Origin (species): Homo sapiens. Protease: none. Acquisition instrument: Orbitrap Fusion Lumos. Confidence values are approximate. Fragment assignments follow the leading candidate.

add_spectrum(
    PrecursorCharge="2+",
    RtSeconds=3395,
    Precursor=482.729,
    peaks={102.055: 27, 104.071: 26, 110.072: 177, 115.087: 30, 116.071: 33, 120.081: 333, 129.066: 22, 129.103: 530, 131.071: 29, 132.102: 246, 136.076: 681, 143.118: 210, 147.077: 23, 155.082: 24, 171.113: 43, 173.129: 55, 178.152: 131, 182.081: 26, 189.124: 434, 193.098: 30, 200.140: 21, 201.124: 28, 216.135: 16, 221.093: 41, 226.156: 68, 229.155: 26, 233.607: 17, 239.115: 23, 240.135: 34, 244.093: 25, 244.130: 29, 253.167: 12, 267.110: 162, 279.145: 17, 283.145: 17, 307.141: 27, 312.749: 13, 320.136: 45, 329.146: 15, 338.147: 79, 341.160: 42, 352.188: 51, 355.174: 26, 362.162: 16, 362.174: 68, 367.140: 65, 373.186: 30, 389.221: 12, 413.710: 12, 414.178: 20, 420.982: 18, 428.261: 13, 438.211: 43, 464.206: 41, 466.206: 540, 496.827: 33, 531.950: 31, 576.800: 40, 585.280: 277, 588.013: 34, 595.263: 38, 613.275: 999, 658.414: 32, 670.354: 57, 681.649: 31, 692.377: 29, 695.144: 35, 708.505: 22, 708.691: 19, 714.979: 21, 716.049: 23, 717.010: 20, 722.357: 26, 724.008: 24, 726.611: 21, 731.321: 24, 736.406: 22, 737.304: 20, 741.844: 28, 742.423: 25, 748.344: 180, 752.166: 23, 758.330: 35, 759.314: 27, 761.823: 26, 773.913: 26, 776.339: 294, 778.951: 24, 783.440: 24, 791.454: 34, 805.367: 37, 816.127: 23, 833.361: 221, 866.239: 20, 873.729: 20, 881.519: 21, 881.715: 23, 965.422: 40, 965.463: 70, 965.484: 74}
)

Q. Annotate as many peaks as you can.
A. y1 132.102, y2 189.124, y3 352.188, b2 267.110, b3 338.147, b4 466.206, b4^2 233.607, b5 613.275, b5^2 307.141, b6 776.339, b7 833.361, y2-18 171.113, b3-18 320.136, b5-18 595.263, b6-18 758.330, b6-17 759.314, a2 239.115, a4 438.211, a5 585.280, a6 748.344, a7 805.367, int(YG-28) 193.098, int(YG) 221.093, int(EAQ) 329.146, imm. E 102.055, imm. H 110.072, imm. F 120.081, imm. Y 136.076

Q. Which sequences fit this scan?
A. HEAQFYGL
Estimated probability: 99%

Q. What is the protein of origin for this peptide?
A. SH3KBP1-binding protein 1 (SHKBP1, Q8TBC3), residues 96 to 103.

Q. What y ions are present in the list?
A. y1, y2 and y3.